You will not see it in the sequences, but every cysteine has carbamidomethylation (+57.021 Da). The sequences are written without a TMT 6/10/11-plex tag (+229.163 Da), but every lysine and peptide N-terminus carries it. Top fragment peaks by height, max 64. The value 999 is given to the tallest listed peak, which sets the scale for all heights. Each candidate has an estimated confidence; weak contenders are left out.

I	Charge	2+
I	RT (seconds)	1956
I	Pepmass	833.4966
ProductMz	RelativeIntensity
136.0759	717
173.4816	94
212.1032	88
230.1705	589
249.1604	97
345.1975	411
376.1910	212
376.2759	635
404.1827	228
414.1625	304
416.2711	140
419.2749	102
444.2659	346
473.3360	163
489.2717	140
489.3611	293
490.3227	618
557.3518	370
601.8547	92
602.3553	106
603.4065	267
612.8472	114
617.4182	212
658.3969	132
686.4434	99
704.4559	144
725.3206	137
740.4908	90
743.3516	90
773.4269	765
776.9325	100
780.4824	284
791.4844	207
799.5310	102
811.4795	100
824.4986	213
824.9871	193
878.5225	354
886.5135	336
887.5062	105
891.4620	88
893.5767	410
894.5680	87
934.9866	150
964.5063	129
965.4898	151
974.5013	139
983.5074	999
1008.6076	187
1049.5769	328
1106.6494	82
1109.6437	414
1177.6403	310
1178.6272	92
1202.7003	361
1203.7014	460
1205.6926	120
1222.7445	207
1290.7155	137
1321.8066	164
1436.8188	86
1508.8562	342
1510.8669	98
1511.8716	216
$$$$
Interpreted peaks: 136.0759 = imm Y | 230.1705 = whole tag | 345.1975 = b(1) | 376.2759 = y(1) | 416.2711 = a(2) | 444.2659 = b(2) | 489.3611 = y(2) | 557.3518 = b(3) | 617.4182 = y(3) | 658.3969 = b(4) | 773.4269 = b(5) | 780.4824 = y(4) | 824.4986 = p-H2O++ | 824.9871 = p-NH3++ | 886.5135 = b(6) | 893.5767 = y(5) | 1008.6076 = y(6) | 1049.5769 = b(7) | 1109.6437 = y(7) | 1177.6403 = b(8) | 1205.6926 = y(8)-NH3 | 1222.7445 = y(8) | 1290.7155 = b(9) | 1321.8066 = y(9)
Leading candidate: DVITDLYQLK
Match confidence: confident, 99%
Modified residues: only the fixed ones | Formula: C71[13C]8H130N14[15N]2O22 | Calculated mass: 1664.9755 Da | Mass error: +1.9 ppm | Matched intensity: 51% | Cleavages seen: 9 of 9 | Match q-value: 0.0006 | Protein match: Ribosome production factor 2 homolog (CHLRE_03g197000v5, A8IWU0) | Protein positions: 56-65 | Species: Chlamydomonas reinhardtii | Neutral mass: 1664.979 Da | Stretches of unproven order: none

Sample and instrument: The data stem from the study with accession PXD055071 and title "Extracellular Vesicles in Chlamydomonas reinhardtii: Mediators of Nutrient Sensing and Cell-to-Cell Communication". The sample was obtained from Chlamydomonas reinhardtii. Sample details: material: extracellular vesicles from culture medium. Proteolytic enzyme: trypsin. Instrument: Orbitrap Fusion (fragmentation by HCD).